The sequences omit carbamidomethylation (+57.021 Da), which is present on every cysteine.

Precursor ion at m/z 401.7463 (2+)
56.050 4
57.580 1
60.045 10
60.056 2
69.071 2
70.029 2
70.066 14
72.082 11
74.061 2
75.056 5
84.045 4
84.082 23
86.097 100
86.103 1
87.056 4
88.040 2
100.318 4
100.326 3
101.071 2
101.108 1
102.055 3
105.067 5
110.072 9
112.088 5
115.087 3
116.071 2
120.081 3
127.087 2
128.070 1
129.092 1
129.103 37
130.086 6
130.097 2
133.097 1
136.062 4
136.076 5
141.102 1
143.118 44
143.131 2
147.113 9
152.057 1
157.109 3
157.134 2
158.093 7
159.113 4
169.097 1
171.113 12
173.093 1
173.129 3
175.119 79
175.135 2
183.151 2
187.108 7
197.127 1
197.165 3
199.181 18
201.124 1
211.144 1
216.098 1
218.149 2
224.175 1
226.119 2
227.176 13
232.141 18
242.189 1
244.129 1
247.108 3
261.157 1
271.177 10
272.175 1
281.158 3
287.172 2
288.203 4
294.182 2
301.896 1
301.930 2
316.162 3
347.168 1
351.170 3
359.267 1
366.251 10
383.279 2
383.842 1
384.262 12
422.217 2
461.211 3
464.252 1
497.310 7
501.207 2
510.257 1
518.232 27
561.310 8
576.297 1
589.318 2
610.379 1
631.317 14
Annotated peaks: 147.113 -> y1 +K, 351.170 -> y3 +GM[Oxidation], 464.252 -> y4 +I, 561.310 -> y5 +P, 281.158 -> y5^2, 242.189 -> b2 +KL, 129.103 -> y1-H2O, 130.086 -> y1-NH3, 287.172 -> y3-CH4SO, 497.310 -> y5-CH4SO, 224.175 -> b2-H2O, 218.149 -> b4-NH3^2, 101.108 -> a1, 70.066 -> imm. P, 84.082 -> imm. K-NH3, 86.097 -> imm. L/I
Assignment: KLPIGM[Oxidation]K
Reliability: 90%
Modifications: oxidation on M6 | Elemental formula: C36H67N9O9S | Calculated mass: 801.4782 Da | Mass error: -0.2 ppm | Backbone bonds with an ion: 4 of 6 | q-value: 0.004 | From protein: AP-3 complex subunit beta-1 (AP3B1, O00203) | Position in protein: 923-929 | Stretches of unproven order: K1-L2, G5-M6

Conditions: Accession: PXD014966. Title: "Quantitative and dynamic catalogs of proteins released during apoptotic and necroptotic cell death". Species: Homo sapiens. The sample: time: 3 h; method: label-free. Peptides were produced with trypsin as the protease. Fragmentation | HCD.